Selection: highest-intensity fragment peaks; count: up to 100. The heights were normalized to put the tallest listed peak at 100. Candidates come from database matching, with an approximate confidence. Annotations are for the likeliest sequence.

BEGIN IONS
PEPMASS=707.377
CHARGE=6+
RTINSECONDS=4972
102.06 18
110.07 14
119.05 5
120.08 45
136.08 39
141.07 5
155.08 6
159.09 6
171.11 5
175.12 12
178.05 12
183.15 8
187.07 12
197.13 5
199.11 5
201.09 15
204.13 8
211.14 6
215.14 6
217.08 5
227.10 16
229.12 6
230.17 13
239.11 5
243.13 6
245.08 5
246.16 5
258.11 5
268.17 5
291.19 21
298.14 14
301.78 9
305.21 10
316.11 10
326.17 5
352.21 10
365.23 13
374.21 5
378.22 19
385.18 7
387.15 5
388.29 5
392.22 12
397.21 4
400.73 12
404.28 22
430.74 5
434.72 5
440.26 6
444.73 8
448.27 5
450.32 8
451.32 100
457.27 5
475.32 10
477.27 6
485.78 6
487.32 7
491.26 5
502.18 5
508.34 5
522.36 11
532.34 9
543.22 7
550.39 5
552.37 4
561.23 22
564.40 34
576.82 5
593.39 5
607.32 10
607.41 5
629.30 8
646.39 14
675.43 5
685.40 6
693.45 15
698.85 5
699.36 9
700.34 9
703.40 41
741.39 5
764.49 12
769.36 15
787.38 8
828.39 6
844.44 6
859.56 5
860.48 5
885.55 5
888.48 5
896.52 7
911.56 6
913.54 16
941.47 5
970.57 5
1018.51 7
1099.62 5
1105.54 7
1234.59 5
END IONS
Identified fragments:
102.06  immonium E
120.08  immonium F
136.08  immonium Y
258.11  int GEA
268.17  int GPL
298.14  int PEA
305.21  tag ion
316.11  int AED
326.17  int DPL
387.15  int GEAE
397.21  int PLGE
404.28  b1
451.32  y1
475.32  b2
532.34  b3
561.23  int PGGSFD
564.40  y2
646.39  b4
675.43  y3-H2O
685.40  b5-H2O
693.45  y3
703.40  b5
764.49  y4
885.55  a7
896.52  b7-NH3
911.56  y5
913.54  b7
970.57  b8
Candidate: (tmtpro)-VAGNGPLGEAEDLLYPGGSFDPLGLATDPEAFAELK(tmtpro)
Chance of being right: 90%
Other possibilities: none
Molecular formula: C180[13C]14H298N40[15N]4O61 | Bond coverage: 12 of 35 | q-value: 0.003 | Observed mass: 4238.218 Da | Order not fixed by the main ion series: P6-L7, E9-A31

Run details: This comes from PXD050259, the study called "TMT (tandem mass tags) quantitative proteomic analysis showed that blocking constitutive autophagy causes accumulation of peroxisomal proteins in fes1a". Sample source (organism): Arabidopsis thaliana. Conditions of this sample: material: seedlings; medium: MS solid medium. Peptides were generated by digestion with trypsin. MS/MS on Q Exactive HF, fragmentation by HCD.